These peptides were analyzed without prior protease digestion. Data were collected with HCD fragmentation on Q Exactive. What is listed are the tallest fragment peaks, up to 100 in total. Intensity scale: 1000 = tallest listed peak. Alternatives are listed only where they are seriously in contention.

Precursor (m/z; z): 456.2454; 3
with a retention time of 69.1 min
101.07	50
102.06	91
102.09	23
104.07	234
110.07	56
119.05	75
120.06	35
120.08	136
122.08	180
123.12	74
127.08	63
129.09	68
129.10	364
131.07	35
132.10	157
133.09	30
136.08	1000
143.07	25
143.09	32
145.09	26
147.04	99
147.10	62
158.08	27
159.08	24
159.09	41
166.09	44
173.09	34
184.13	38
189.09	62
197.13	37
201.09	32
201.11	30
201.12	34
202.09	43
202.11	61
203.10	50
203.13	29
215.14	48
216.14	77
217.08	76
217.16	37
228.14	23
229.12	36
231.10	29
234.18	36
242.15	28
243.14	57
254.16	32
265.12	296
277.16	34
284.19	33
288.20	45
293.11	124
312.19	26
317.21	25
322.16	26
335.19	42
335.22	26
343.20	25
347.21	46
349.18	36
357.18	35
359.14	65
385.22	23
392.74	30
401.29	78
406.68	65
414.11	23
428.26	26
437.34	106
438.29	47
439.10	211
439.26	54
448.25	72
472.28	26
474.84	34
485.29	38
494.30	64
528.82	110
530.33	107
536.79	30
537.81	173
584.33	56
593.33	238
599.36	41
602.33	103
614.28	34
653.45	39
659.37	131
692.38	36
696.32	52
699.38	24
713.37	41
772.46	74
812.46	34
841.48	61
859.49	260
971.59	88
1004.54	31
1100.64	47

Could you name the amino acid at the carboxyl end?
Leucine or isoleucine (L/I).

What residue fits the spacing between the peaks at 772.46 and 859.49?
They sit 87.03 apart, and that matches serine (S) (residue mass 87.03).

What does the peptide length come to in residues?
The peptide is 11 residues long.

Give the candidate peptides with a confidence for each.
YESKSLEELRL, 99%

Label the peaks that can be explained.
imm E 102.06, y1+ 132.10, imm Y 136.08, a2+ 265.12, y2+ 288.20, b2+ 293.11, y3+ 401.29, y8-H2O++ 485.29, y8++ 494.30, y4+ 530.33, y9++ 537.81, y10-H2O++ 593.33, y10++ 602.33, y5+ 659.37, y6+ 772.46, y7-H2O+ 841.48, y7+ 859.49

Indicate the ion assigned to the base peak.
m/z 136.08, ion imm Y, the immonium ion of tyrosine.

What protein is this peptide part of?
Nuclear pore complex protein Nup98-Nup96 (NUP98, P52948), residues 195 to 205.